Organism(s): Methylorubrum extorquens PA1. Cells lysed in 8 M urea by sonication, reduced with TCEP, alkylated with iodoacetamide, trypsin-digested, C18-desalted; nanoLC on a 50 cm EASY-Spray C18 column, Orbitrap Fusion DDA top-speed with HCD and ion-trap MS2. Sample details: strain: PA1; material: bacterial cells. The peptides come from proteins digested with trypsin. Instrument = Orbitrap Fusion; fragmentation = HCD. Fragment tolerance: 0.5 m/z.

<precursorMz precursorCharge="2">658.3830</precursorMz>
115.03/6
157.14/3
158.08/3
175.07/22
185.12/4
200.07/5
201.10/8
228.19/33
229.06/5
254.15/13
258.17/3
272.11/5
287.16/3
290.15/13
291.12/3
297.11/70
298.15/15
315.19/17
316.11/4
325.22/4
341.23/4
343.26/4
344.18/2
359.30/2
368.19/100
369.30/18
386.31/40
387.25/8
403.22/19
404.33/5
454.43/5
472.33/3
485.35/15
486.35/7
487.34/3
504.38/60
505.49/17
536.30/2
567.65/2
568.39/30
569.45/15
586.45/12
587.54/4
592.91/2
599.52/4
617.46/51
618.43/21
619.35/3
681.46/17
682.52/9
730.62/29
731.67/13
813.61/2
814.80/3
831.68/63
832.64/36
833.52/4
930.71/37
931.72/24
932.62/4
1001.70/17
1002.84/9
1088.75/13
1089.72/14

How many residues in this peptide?
Length: 12 residues.

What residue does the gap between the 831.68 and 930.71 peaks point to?
A difference of 99.03 is observed; it matches valine (V), residue mass 99.07.

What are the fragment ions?
175.07 y1 +R; 290.15 y2 +D; 403.22 y3 +L; 504.38 y4 +T; 617.46 y5 +L; 730.62 y6 +L; 831.68 y7 +T; 930.71 y8 +V; 1001.70 y9 +A; 1088.75 y10 +S; 115.03 b1 +[Carbamyl]-A; 228.19 b2 +L; 315.19 b3 +S; 386.31 b4 +A; 485.35 b5 +V; 586.45 b6 +T; 157.14 y1-H2O; 599.52 y5-H2O; 813.61 y7-H2O; 368.19 b4-H2O; 568.39 b6-H2O; 681.46 b7-H2O; 369.30 b4-H2O iso1; 387.25 b4 iso1; 404.33 y3 iso1; 505.49 y4 iso1; 569.45 b6-H2O iso1; 587.54 b6 iso1; 618.43 y5 iso1; 682.52 b7-H2O iso1; 731.67 y6 iso1; 832.64 y7 iso1; 931.72 y8 iso1; 1002.84 y9 iso1

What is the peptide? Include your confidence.
- [Carbamyl]-ALSAVTLLTLDR, probability 90%

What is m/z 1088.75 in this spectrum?
For m/z 1088.75, the assignment is y10: the last 10 residues (SAVTLLTLDR), charge 1+.

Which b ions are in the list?
b1, b2, b3, b4, b5 and b6.

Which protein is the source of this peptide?
Cyclic nucleotide-binding protein (BK022_21830, A0A1S1P1D7), residues 169 to 180 (shared; other genes: 1).